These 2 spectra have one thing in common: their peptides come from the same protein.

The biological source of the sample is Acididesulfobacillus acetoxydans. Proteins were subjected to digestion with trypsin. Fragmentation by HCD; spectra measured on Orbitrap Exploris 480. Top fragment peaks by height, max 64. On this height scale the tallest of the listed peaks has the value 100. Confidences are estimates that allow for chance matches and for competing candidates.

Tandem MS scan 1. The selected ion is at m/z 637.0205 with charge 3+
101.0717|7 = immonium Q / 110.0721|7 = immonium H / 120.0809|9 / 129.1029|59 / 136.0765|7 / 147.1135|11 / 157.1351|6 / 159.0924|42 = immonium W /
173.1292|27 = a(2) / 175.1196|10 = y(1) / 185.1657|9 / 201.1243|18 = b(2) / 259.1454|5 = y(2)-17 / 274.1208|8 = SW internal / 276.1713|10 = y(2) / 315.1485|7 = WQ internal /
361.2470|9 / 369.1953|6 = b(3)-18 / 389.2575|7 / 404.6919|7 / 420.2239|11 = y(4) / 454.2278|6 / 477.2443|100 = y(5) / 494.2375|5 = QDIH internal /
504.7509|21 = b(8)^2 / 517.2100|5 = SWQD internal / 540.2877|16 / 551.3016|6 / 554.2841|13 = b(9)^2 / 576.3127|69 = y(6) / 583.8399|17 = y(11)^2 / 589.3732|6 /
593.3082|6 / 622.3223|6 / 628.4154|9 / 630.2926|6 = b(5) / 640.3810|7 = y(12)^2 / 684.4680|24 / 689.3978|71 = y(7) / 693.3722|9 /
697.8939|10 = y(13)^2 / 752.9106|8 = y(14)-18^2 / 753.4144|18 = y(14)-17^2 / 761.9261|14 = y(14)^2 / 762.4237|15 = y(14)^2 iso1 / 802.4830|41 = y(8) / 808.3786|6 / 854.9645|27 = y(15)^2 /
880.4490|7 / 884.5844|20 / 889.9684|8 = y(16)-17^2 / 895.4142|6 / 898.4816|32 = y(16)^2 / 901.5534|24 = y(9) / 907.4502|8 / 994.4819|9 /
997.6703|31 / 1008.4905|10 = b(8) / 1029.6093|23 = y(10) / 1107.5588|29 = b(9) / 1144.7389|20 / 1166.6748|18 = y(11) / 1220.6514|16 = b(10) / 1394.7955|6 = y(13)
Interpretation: LSWQDIHQVILVGGSTR (very strong)
Likely co-fragmented peptide: KFLSLPIITLK (2+), giving 147.1135 (y(1)), 361.2470 (y(3)), 389.2575 (b(3)), 589.3732 (b(5)), 684.4680 (y(6)), 884.5844 (y(8)), 997.6703 (y(9)), 1144.7389 (y(10))

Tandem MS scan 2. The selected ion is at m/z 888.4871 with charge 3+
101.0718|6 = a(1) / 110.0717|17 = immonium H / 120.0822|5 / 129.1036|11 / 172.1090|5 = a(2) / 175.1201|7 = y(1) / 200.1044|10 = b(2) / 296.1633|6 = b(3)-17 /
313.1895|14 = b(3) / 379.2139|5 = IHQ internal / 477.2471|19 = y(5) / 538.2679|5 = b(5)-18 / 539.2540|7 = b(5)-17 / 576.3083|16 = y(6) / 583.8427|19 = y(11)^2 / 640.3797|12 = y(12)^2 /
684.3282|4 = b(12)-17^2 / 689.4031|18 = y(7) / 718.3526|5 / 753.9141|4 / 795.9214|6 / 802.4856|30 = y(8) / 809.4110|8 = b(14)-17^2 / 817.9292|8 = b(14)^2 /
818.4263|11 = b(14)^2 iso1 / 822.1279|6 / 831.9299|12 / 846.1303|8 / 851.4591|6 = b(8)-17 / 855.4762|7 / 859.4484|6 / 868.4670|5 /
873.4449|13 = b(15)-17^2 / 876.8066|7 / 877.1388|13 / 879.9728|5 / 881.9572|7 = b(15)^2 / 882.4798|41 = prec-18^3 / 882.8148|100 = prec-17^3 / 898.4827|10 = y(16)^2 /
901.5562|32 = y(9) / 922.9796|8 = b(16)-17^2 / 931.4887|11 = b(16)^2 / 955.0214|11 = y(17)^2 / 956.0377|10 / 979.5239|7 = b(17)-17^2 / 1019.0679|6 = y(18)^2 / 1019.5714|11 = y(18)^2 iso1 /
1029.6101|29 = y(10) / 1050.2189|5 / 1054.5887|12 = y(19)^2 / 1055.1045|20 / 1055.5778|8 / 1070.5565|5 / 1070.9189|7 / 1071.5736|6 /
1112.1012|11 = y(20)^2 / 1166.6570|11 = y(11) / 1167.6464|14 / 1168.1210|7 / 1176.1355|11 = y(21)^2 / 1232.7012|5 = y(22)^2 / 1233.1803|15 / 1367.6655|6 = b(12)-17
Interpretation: QALQDAKLSWQDIHQVILVGGSTR (very strong)

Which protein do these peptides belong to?
Chaperone protein DnaK (dnaK, A0A8S0WDN3).

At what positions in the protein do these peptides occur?
QALQDAKLSWQDIHQVILVGGSTR (293-316), LSWQDIHQVILVGGSTR (300-316).

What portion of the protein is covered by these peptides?
24/615 residues (4%).